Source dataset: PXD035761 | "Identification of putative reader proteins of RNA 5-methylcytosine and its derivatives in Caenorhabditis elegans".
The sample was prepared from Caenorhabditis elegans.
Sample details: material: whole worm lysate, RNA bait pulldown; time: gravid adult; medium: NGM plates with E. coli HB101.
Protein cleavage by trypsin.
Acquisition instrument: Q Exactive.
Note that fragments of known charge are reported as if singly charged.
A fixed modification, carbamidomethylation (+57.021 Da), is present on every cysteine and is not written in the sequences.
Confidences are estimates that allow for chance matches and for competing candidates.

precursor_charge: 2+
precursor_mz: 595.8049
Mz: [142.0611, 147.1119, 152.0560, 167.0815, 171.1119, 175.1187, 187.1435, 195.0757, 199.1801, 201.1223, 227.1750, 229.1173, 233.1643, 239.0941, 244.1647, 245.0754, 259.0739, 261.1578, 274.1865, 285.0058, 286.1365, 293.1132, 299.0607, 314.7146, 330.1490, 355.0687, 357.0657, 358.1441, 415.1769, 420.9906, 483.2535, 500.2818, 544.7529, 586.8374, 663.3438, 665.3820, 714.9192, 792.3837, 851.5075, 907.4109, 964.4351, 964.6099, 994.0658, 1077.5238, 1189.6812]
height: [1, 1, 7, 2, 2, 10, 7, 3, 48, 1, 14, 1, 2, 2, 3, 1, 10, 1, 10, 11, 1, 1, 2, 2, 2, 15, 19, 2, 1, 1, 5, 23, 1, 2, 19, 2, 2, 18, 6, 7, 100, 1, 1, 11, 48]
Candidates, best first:
* LLGDEYPEVR: 99%
Modified residues: none | Calculated mass: 1189.5979 Da | Mass error: -2.2 ppm | Share of listed intensity explained: 63% | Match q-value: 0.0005 | Source protein: Importin N-terminal domain-containing protein (imb-3, Q9N5V3) | Protein positions: 902-911 | Measured neutral mass: 1189.595 Da
Fragment annotation:
171.1119 int. LG
175.1187 y1
199.1801 a2
201.1223 int. EV-CO
227.1750 b2
229.1173 int. EV
245.0754 int. DE
274.1865 y2
286.1365 int. LGD
293.1132 int. EY
483.2535 y4-NH3
500.2818 y4
663.3438 y5
792.3837 y6
907.4109 y7
964.4351 y8
1077.5238 y9